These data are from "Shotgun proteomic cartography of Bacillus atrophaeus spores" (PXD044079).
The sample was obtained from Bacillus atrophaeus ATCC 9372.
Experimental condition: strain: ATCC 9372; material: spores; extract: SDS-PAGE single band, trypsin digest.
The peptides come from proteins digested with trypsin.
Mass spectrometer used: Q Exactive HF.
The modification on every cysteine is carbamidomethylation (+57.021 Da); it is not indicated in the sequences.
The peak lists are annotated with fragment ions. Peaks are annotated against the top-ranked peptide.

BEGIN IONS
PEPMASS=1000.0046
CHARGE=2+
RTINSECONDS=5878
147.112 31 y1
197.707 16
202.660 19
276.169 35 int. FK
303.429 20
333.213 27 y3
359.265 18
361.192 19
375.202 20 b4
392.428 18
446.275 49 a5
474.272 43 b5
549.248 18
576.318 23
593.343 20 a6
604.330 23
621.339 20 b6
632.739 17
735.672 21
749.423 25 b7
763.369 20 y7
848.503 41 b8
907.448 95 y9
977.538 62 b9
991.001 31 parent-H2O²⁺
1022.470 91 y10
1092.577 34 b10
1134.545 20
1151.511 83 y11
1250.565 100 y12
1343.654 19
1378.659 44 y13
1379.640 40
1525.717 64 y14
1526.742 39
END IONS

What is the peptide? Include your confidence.
FGLGVFKVEN[+0.9840]GSEATESVK - very high

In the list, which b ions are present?
b4, b5, b6, b7, b8, b9 and b10.

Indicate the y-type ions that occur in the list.
y1, y3, y7, y9, y10, y11, y12, y13 and y14.

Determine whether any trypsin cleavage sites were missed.
Missed after K7; count 1.